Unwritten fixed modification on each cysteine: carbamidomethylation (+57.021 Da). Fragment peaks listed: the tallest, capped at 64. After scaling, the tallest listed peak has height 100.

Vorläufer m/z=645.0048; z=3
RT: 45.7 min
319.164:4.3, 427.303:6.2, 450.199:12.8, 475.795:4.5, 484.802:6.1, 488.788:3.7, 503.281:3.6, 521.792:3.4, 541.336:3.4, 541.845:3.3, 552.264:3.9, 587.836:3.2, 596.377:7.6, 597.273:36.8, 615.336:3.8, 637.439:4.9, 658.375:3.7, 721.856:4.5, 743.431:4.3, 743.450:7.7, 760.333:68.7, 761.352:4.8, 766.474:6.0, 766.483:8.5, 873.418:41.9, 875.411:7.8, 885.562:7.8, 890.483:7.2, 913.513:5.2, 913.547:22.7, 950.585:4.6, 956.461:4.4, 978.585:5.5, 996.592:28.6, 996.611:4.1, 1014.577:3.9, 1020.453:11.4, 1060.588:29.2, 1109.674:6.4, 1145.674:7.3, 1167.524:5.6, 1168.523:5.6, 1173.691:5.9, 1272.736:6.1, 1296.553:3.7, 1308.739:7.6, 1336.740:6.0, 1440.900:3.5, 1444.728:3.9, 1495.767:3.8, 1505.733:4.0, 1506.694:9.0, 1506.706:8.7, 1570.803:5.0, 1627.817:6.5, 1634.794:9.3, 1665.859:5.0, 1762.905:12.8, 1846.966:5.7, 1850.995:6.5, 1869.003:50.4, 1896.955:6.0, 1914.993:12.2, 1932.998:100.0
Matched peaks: y3 +DGK at 319.164 | y4 +M at 450.199 | y5 +F at 597.273 | y6 +Y at 760.333 | y7 +I at 873.418 | y8 +M(ox) at 1020.453 | y9 +F at 1167.524 | y10 +E at 1296.553 | y12 +PI at 1506.706 | y13 +K at 1634.794 | y14 +K at 1762.905 | b4 at 427.303 | b6 +PI at 637.439 | b7 +E at 766.483 | b8 +F at 913.547 | b9 +M(ox) at 1060.588 | b11 +IY at 1336.740 | y8-CH4SO at 956.461 | y13-CH4SO at 1570.803 | b9-CH4SO at 996.592 | b9-H2O++ at 521.792 | b10-CH4SO at 1109.674 | b11-CH4SO at 1272.736 | a8 at 885.562 | a11 at 1308.739 | precursor at 1932.998 | y9 isotope at 1168.523
Ranked matches:
- GIKKPIEFM(ox)IYFMDGK | 0.99
Elemental formula: C91H141N19O23S2
Monoisotopic mass: 1931.9889 Da
Explained intensity: 66%
Cleavages seen: 11 of 15
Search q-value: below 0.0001
Source protein: Aminopeptidase N (D1632_13225, A0A3M7L965)
Protein's organism: Chryseobacterium nematophagum
Neutral mass: 1931.993 Da

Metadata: The material is from Chryseobacterium nematophagum. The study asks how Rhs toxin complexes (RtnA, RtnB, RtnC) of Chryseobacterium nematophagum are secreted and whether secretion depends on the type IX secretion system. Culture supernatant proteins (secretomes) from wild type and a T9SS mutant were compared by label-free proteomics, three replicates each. Sample conditions: material: culture supernatant (secreted proteins); genotype: wild type; time: overnight culture; extract: TCA precipitation. Digestion enzyme: trypsin. Mass spectrometer: timsTOF HT.